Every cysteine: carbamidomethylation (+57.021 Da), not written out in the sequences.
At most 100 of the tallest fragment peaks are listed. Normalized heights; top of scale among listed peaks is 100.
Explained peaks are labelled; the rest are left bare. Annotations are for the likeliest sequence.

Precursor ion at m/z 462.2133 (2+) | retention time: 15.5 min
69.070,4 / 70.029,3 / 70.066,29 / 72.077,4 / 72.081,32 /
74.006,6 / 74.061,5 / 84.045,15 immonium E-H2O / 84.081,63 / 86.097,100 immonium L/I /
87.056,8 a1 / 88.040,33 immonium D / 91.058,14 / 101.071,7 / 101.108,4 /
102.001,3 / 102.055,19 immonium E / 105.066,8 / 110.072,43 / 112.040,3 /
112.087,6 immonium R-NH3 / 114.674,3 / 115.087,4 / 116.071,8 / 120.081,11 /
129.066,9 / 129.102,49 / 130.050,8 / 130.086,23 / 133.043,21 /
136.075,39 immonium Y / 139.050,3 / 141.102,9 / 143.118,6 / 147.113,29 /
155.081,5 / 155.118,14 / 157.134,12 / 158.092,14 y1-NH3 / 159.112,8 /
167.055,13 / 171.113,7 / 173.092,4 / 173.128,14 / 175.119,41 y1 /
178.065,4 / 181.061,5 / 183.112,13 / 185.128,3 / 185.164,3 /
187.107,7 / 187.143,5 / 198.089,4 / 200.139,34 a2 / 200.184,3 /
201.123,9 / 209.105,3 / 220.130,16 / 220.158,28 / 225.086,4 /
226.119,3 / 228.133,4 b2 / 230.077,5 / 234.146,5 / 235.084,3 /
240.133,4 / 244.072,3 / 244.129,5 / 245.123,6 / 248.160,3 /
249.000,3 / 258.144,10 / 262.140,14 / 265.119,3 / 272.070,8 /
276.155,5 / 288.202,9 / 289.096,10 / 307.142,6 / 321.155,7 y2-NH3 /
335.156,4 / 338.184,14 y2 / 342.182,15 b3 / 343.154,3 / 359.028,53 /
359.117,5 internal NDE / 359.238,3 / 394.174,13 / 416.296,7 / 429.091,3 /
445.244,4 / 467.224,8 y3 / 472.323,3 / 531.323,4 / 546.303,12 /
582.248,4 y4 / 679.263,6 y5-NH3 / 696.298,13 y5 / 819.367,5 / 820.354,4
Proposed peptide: NINDEYR
Conf.: 98%
Mods: none | Formula: C38H58N12O15 | Monoisotopic mass: 922.4145 Da | Mass error: -2.6 ppm | Matched intensity: 32% | Bond coverage: 5 of 6 | Protein match: Glideosome associated protein with multiple membrane spans 3 (PF3D7_1406800, Q8IM26)

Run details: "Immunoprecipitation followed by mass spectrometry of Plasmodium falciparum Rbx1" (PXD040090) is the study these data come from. The sample comes from Plasmodium falciparum 3D7. Parasite lysates (NP-40) immunoprecipitated with Myc-Trap beads; eluates stacked on SDS-PAGE, in-gel trypsin digestion; LC-MS/MS on Q Exactive HF with HCD fragmentation. Conditions of this sample: genotype: episomal PfRbx1-myc expression; treatment: Myc-Trap immunoprecipitation; extract: anti-Myc immunoprecipitate eluate. Digest: trypsin. Precursors were fragmented using HCD; instrument: Q Exactive HF.